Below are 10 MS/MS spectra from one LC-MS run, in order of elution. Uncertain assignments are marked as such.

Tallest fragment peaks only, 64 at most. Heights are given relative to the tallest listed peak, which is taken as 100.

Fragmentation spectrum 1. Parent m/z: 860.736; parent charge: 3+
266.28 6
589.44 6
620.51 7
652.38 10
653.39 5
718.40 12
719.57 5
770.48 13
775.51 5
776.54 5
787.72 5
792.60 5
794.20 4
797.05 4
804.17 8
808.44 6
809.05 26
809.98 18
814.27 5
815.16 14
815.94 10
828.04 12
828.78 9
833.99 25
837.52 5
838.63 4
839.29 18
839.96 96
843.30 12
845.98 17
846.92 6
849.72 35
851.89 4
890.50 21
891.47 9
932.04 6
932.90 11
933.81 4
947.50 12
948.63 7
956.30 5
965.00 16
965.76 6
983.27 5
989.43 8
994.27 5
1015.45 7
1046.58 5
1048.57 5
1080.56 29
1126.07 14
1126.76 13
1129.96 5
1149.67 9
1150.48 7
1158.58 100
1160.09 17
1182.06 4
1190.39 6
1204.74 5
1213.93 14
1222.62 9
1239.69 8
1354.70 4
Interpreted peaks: -
Ranking: no confident match

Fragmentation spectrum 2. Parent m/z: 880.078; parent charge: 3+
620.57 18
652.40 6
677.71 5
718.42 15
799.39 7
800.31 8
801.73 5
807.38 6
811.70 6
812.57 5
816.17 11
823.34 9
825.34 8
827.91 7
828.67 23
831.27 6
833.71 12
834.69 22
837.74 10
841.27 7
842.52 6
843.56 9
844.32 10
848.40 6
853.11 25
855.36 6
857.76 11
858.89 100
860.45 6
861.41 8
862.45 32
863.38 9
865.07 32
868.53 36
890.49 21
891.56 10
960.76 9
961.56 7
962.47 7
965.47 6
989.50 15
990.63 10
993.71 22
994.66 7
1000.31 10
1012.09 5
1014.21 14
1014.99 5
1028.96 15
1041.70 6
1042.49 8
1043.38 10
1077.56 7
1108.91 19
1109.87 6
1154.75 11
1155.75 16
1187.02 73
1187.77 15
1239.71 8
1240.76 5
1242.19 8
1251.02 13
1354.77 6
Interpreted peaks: -
Ranking: no reliable match

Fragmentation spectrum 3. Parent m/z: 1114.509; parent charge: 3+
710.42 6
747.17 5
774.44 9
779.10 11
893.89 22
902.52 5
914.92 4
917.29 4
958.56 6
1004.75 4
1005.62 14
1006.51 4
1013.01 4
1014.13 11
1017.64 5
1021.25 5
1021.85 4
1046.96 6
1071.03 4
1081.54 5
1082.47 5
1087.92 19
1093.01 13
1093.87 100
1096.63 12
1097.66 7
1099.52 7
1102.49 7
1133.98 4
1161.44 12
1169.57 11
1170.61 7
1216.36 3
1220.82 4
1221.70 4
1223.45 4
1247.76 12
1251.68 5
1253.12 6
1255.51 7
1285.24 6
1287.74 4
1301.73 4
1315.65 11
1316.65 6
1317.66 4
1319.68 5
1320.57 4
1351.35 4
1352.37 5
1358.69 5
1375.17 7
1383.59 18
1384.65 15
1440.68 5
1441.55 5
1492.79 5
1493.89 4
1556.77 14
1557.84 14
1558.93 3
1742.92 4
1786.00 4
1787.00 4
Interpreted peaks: -
Ranking: no confident match

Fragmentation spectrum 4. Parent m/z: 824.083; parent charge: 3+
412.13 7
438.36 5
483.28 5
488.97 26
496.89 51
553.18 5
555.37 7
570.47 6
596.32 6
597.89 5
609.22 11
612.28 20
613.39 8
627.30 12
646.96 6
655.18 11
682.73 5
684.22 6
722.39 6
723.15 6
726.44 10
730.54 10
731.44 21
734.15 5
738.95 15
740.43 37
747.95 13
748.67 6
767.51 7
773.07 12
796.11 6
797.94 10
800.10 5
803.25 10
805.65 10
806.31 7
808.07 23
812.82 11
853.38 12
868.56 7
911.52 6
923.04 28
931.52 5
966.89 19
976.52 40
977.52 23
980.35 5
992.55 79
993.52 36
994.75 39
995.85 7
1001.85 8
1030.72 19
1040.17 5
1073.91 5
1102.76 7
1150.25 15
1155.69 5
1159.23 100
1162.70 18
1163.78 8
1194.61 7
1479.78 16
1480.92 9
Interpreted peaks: 412.13 = b5, 483.28 = b6, 496.89 = y10^2, 555.37 = y5, 597.89 = b14^2, 609.22 = b8-H2O, 612.28 = y6, 613.39 = y6 isotope, 627.30 = b8, 655.18 = b15^2, 992.55 = y10, 993.52 = y10 isotope, 994.75 = y21^2, 1073.91 = y23^2, 1162.70 = y12, 1163.78 = y12 isotope, 1194.61 = b14
Ranking:
  GPP[+15.9949]GSAGSPGKDGLNGLP[+15.9949]GPIGPP[+15.9949]GP[+15.9949]R (doubtful, 10%)
  GPP[+15.9949]GSAGSPGKDGLNGLP[+15.9949]GPIGP[+15.9949]P[+15.9949]GPR (doubtful, 10%)
  GPP[+15.9949]GSAGSP[+15.9949]GKDGLNGLP[+15.9949]GPIGPP[+15.9949]GPR (doubtful, 5%)

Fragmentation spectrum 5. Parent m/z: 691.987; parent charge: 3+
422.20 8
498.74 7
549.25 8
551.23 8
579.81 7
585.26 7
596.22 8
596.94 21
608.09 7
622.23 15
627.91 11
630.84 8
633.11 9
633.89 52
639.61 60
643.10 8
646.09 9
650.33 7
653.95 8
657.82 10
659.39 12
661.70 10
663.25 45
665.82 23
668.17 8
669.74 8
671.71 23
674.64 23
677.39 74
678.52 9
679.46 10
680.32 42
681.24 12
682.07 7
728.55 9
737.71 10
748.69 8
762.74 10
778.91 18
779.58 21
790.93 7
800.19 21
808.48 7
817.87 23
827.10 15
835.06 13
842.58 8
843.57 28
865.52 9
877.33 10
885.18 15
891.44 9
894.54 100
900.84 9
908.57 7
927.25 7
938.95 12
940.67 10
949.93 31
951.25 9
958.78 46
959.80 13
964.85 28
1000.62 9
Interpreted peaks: 422.20 = y3, 498.74 = y7^2, 549.25 = y8^2, 551.23 = y4, 633.89 = b11^2, 639.61 = y15^3, 650.33 = y10^2, 663.25 = y16^3, 680.32 = y5, 681.24 = y5 isotope, 778.91 = y12^2, 808.48 = y6, 827.10 = b14^2, 843.57 = y13^2, 958.78 = y15^2
Ranking:
  SAETEKEMATM[+57.0215]KEEFQK (tentative, 40%)
  SAETEKEMATMK[+57.0215]EEFQK (doubtful, 25%)

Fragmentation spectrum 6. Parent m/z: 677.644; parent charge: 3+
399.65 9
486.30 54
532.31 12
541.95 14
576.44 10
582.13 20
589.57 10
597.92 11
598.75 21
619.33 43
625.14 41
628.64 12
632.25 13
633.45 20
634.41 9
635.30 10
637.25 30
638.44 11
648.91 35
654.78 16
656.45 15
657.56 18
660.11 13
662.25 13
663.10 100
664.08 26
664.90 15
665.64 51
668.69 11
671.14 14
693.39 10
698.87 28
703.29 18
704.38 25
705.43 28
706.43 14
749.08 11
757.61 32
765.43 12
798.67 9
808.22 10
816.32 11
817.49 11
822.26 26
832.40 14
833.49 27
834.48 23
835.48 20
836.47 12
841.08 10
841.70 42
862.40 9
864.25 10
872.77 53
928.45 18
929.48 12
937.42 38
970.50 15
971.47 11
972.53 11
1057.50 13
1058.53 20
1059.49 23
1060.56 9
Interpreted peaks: 637.25 = y5, 638.44 = y5 isotope, 648.91 = y16^3, 693.39 = y11^2, 757.61 = y12^2, 765.43 = y6, 872.77 = y14^2, 937.42 = y15^2, 972.53 = y16^2
Ranking:
  SAETEKEMATM[+57.0215]KEEFGR (doubtful, 30%)
  SAETEK[+57.0215]EMATMKEEFGR (doubtful, 15%)
  SAETEKEM[+57.0215]ATMKEEFGR (doubtful, 10%)
  SAETEKEMATMK[+57.0215]EEFGR (doubtful, 5%)

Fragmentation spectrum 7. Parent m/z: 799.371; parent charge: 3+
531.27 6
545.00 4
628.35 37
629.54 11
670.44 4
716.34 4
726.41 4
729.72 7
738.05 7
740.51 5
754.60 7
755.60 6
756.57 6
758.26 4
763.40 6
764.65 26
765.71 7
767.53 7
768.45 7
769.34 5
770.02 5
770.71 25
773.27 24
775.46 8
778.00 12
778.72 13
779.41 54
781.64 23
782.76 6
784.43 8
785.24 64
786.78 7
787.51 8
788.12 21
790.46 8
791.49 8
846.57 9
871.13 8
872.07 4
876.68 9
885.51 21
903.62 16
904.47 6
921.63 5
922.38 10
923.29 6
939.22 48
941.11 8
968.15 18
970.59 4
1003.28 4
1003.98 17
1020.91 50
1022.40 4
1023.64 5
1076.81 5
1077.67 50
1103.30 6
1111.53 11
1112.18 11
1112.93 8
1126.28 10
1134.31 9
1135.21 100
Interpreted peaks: -
Ranking: no reliable match

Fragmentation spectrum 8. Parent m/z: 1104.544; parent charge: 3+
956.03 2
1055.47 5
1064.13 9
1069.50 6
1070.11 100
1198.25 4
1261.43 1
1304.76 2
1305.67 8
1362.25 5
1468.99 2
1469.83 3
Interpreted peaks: 1069.50 = y20-H2O^2, 1305.67 = b25^2, 1362.25 = b26^2
Ranking:
  [+57.0215]-AAQSQLSQGDLVVAIDGVNTDTMTHLEAQNK (doubtful, 10%)
  AAQSQLSQGDLVVAIDGVNTDTMTH[+57.0215]LEAQNK (doubtful, 5%)
  AAQSQLSQGDLVVAID[+57.0215]GVNTDTMTHLEAQNK (doubtful, 5%)
  AAQSQLSQGDLVVAIDGVNTD[+57.0215]TMTHLEAQNK (doubtful, 5%)

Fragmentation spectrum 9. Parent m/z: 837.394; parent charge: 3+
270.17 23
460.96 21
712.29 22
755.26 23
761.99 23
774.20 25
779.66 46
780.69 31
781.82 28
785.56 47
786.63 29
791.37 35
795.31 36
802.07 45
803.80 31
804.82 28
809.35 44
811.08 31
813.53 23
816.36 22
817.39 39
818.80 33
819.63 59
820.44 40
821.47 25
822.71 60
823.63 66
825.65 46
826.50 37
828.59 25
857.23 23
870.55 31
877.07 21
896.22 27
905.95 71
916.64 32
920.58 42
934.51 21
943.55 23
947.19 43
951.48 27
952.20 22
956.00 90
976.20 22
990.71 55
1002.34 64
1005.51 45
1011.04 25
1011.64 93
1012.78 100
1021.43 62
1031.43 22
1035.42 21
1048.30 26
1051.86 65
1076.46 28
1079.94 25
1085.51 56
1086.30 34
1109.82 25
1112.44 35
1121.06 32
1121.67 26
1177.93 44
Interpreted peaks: 270.17 = b2, 761.99 = y12^2, 785.56 = y20^3, 877.07 = y14^2, 956.00 = y16^2, 1021.43 = y17^2, 1076.46 = y18-H2O^2, 1085.51 = y18^2, 1121.06 = y19^2, 1177.93 = y20^2
Ranking:
  [+43.0058]-ILAQMTGTEYMQDPDEEALRR (doubtful, 30%)

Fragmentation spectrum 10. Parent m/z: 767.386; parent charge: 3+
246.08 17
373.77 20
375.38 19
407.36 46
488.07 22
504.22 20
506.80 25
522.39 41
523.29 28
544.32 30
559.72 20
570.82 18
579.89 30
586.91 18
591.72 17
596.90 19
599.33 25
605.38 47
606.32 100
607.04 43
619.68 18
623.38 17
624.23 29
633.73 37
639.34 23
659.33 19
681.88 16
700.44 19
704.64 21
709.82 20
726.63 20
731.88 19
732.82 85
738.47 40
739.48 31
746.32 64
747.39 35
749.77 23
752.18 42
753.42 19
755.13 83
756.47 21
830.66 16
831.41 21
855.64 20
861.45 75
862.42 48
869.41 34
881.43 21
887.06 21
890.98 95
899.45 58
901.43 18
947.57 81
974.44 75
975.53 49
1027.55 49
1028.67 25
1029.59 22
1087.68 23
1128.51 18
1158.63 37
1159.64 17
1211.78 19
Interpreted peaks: 246.08 = y2, 373.77 = y6^2, 375.38 = y3, 522.39 = y4, 544.32 = y9^2, 579.89 = y10^2, 623.38 = b5-H2O, 624.23 = b5-NH3 or y16-H2O^3, 659.33 = y5, 700.44 = y12^2, 746.32 = y6, 747.39 = y6 isotope, 830.66 = y14^2, 861.45 = y7, 862.42 = y7 isotope, 887.06 = y15^2, 901.43 = b7, 974.44 = y8, 975.53 = y8 isotope, 1087.68 = y9, 1158.63 = y10, 1159.64 = y10 isotope
Ranking:
  QNK[+42.0106]DLMELQALIDSHFEAR (leaning, 70%)
  [+42.0106]-QNKDLMELQALIDSHFEAR (doubtful, 15%)
Organism: Mus musculus

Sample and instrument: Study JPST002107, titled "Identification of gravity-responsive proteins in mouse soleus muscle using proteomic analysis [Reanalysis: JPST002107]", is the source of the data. Sample species: Mus musculus. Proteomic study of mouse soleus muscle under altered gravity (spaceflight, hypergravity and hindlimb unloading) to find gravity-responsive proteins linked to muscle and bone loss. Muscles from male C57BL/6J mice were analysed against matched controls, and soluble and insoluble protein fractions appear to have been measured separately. The digestion used trypsin. Instrument: LTQ Orbitrap Elite. MS2 resolution: low (0.5 m/z tolerance).